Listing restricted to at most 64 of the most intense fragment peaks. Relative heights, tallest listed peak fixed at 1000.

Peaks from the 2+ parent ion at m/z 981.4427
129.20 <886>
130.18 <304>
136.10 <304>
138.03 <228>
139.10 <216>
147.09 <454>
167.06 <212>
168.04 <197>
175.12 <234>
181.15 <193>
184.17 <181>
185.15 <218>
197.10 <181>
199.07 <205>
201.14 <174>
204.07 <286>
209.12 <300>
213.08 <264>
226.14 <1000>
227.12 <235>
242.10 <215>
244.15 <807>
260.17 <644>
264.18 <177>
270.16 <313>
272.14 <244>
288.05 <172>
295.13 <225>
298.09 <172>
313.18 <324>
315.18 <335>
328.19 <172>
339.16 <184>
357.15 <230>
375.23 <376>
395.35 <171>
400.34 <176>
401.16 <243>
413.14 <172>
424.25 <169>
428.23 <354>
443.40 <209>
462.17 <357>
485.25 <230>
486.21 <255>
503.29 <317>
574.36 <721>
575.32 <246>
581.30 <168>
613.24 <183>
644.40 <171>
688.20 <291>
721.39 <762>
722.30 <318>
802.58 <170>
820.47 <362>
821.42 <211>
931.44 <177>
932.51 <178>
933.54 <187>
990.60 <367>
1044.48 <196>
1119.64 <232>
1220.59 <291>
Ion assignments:
147.09 y1
260.17 y2
375.23 y3
503.29 y4
574.36 y5
721.39 y6
820.47 y7
933.54 y8
990.60 y9
1119.64 y10
1220.59 y11
244.15 b2
613.24 b5
129.20 y1-H2O
242.10 y2-H2O
485.25 y4-H2O
486.21 y4-NH3
226.14 b2-H2O
313.18 b3-H3PO4
428.23 b4-H3PO4
644.40 b6-H3PO4
931.44 b9-H3PO4
1044.48 b10-H3PO4
932.51 prec-H3PO4++
575.32 y5 iso1
722.30 y6 iso1
821.42 y7 iso1
Peptide call: DKS[Phospho]DSETEGLVFAQDLK (0.80); alternatively DKSDS[Phospho]ETEGLVFAQDLK (0.15)
Same sequence; the site is what is uncertain.
Protein match: Band 4.1-like protein 1 (Epb41l1, Q9Z2H5); Residues: 646-662; Measured neutral mass: 1960.871 Da

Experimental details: The sample comes from Mus musculus. The instrument was Orbitrap Fusion Lumos. Low-resolution MS/MS; allow 0.5 m/z on fragment masses.